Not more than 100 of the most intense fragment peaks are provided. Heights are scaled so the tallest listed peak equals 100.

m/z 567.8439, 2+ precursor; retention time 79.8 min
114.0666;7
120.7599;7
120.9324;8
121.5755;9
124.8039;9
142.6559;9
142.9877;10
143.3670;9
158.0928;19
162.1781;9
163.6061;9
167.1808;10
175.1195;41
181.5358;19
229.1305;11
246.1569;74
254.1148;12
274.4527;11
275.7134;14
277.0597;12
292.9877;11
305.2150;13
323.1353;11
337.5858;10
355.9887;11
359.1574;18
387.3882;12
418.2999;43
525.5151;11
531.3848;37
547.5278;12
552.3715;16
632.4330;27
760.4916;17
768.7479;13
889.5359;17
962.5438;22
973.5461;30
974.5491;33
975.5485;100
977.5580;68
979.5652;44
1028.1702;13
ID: (tmtpro)-LLTQEAR (secure, 98%)
PTMs: a TMTpro tag on the N-terminus
Calculated mass: 1133.6729 Da
Explained intensity: 35%
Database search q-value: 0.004
From protein: Teneurin-4 (Tenm4, Q3UHK6)
Organism: Mus musculus
Order not fixed by the main ion series: none
Fragment assignments:
m/z 158.0928: y1-NH3
m/z 175.1195: y1
m/z 229.1305: y2-NH3
m/z 246.1569: y2
m/z 305.2150: intact tag
m/z 359.1574: int(TQE)
m/z 418.2999: b1
m/z 531.3848: b2
m/z 632.4330: b3
m/z 760.4916: b4
m/z 889.5359: b5

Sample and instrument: The biological source of the sample is Mus musculus. The sample: strain: Ts65Dn x B6C3F1 offspring; material: cerebral cortex synaptic fraction; extract: Triton-insoluble synaptic fraction. Peptides were generated by digestion with trypsin. What were the spectra measured on? Orbitrap Fusion.